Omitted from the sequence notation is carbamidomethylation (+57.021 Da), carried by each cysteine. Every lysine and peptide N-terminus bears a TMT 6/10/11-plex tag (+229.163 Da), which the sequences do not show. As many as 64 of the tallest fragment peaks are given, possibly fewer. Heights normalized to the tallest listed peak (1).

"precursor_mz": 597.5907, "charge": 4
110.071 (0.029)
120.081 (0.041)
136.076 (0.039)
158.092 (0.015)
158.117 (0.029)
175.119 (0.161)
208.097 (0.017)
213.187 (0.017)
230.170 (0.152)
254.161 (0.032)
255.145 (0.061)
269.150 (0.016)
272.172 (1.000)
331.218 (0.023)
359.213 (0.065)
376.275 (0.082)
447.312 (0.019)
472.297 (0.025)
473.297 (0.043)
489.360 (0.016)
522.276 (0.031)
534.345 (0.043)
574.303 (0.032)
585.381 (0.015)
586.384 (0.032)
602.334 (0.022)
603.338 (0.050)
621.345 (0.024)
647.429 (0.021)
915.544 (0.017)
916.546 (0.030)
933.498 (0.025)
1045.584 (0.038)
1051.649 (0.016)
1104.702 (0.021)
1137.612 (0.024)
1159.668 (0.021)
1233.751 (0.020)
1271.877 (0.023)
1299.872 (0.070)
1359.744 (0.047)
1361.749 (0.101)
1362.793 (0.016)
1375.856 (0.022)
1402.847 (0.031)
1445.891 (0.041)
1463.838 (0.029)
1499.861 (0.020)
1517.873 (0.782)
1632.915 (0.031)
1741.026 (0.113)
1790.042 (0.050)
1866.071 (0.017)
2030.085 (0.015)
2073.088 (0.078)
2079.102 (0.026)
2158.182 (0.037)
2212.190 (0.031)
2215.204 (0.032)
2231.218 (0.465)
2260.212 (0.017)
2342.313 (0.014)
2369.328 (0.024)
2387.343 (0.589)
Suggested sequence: YEVFRTEEEEKIK, high
Molecular formula: C100[13C]12H178N21[15N]3O32
Precursor error: -0.7 ppm
Intensity explained: 22%
Protein match: Ubiquitin carboxyl-terminal hydrolase isozyme L3 (UCHL3, P15374)
Order taken from the database: Y1-E2, F4-R5, E9-K11
Matched peaks: Imm-F = 120.081, Imm-Y = 136.076, whole tag = 230.170, y1 = 376.275, y2 = 489.360, b2 = 522.276, b3-H2O = 603.338, b3 = 621.345, y5 = 1104.702, y6 = 1233.751, y7 = 1362.793, y8 = 1463.838, y11 = 1866.071, prec = 2387.343

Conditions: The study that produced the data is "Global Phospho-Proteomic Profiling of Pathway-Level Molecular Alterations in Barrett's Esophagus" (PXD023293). Species: Homo sapiens. Recorded for this sample: material: esophageal biopsy; multiplexed: Barrett's esophagus, paired adjacent normal and non-Barrett's control biopsies. Proteins were subjected to digestion with trypsin. Instrument = Q Exactive HF-X. Fragment peaks have been charge-reduced to 1+ wherever their charge could be determined.